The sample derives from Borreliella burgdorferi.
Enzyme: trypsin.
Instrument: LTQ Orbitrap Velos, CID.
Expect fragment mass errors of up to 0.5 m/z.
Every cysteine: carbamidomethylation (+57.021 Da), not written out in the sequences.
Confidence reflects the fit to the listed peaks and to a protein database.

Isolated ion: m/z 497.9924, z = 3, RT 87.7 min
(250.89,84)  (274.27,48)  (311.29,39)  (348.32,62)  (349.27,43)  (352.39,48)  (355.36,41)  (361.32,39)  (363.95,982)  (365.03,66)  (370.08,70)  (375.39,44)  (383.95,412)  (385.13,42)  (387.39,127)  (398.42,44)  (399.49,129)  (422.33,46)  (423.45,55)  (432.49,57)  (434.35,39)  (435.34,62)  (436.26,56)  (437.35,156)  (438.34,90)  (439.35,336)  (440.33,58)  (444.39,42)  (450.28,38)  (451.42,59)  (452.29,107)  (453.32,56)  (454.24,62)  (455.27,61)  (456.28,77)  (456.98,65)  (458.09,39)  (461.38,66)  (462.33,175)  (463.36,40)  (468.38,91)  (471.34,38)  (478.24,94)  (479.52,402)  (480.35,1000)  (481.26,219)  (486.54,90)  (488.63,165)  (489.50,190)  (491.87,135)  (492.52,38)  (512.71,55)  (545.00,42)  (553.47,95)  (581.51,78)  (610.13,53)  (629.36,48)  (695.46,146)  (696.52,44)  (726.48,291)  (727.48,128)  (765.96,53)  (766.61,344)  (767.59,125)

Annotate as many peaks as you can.
- 274.27: y2
- 387.39: y3
- 250.89: y4²⁺
- 629.36: y5
- 726.48: y6
- 363.95: y6²⁺
- 399.49: y7²⁺
- 456.28: y8²⁺
- 468.38: b4
- 581.51: b5
- 695.46: b6
- 766.61: b7
- 383.95: b7²⁺
- 553.47: b10²⁺ or a5
- 696.52: b6+i
- 727.48: y6+i
- 767.59: b7+i

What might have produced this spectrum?
KLLLLNAPEIIVR
Match probability: 0.99